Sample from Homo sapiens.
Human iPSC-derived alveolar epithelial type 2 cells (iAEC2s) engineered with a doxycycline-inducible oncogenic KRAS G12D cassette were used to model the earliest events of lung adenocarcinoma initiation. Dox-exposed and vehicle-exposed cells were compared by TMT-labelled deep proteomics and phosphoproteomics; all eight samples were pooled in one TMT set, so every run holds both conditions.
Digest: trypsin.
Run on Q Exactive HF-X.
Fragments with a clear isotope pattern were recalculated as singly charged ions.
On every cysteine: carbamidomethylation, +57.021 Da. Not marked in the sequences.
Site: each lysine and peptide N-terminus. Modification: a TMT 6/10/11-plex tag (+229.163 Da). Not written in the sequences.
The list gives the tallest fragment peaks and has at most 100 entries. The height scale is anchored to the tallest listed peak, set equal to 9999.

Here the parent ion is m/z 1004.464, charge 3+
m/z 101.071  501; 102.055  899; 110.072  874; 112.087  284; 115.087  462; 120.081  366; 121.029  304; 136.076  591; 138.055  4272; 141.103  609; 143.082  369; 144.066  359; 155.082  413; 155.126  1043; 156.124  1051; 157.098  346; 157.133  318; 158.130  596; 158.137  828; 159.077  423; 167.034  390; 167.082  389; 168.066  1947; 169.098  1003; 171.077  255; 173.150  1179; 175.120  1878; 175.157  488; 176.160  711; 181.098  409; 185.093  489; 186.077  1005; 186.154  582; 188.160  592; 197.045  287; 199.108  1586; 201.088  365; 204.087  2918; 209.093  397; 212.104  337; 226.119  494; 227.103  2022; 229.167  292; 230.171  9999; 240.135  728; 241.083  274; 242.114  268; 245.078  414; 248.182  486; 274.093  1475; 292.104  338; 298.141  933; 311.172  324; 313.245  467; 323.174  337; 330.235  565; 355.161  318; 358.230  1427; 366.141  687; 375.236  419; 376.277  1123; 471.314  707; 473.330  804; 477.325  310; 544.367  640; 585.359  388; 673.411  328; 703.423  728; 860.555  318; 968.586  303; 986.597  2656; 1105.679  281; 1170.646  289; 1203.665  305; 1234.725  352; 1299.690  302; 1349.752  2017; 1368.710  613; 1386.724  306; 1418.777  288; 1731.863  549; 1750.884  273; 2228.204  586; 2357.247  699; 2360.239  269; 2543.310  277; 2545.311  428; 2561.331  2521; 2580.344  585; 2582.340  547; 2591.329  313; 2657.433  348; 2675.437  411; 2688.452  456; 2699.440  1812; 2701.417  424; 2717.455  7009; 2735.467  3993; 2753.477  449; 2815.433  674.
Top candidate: QINYKEDS[+79.9663]ES[+79.9663]DGS[+79.9663]QKSLR (85%)
Molecular formula: C109[13C]12H201N29[15N]3O50P3
Calculated monoisotopic mass: 3010.3696 Da
Matched intensity: 26%
Backbone bonds with an ion: 9 of 17
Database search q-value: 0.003
Precursor neutral mass: 3010.370 Da
Labelled peaks:
- 101.071: immonium Q
- 102.055: immonium E
- 112.087: immonium R-NH3
- 136.076: immonium Y
- 175.120: y1
- 230.171: cleaved tag
- 330.235: a1
- 358.230: b1
- 375.236: y3
- 471.314: b2
- 585.359: b3
- 860.555: y5
- 986.597: y7-H3PO4
- 1105.679: b5
- 1234.725: b6
- 1349.752: b7
- 1418.777: b8-H3PO4